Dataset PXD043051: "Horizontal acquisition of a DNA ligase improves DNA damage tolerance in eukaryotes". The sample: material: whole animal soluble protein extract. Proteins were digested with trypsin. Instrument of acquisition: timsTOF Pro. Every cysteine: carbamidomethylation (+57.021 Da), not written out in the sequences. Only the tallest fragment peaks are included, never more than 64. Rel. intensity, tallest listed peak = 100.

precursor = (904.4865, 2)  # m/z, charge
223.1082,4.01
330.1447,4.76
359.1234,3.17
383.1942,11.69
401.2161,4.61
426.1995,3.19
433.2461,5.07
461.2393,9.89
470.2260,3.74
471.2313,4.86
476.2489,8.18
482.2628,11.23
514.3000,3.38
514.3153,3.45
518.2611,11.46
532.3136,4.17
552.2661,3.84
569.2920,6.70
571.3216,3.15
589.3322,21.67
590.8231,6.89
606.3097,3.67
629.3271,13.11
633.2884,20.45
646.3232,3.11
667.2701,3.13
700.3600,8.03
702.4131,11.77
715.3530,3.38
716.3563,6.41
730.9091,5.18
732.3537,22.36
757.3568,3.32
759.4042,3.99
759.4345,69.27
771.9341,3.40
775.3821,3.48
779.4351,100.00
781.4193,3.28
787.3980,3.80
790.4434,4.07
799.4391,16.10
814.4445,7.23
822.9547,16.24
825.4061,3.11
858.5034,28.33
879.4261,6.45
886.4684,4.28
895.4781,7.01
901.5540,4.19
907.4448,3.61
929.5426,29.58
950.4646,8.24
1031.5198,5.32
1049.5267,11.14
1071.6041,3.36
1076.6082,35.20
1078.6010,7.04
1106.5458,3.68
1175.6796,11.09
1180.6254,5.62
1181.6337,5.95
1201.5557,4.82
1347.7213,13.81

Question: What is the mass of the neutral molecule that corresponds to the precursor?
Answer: 1806.958 Da, found by subtracting 1.00728 from the m/z and multiplying the difference by 2.

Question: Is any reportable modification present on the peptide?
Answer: Nope.

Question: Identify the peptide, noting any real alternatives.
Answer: YSPLGDVFAVGLGNGTIK
Posterior probability: 0.99

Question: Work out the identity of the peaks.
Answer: y5+ 532.3136, y6+ 589.3322, y7+ 702.4131, y8+ 759.4345, y9+ 858.5034, y10+ 929.5426, y11+ 1076.6082, y12+ 1175.6796, y14+ 1347.7213, y15++ 730.9091, y16++ 779.4351, y17++ 822.9547, b4+ 461.2393, b5+ 518.2611, b6+ 633.2884, b7+ 732.3537, b8+ 879.4261, b9+ 950.4646, b10+ 1049.5267, b11+ 1106.5458, y5-H2O+ 514.3000, y6-H2O+ 571.3216, y17-NH3++ 814.4445, b3-H2O+ 330.1447, b10-H2O+ 1031.5198, a2+ 223.1082, a4+ 433.2461, p-H2O++ 895.4781, int PLGD 383.1942, int PLGDV 482.2628, int PLGDVF 629.3271

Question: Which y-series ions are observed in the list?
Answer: y5, y6, y7, y8, y9, y10, y11, y12, y14, y15, y16 and y17.

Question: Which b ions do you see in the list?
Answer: b4, b5, b6, b7, b8, b9, b10 and b11.

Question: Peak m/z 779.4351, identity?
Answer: You are looking at y16++ at m/z 779.4351, which corresponds to the last 16 residues (PLGDVFAVGLGNGTIK), charge 2+.

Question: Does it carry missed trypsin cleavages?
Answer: Count: 0.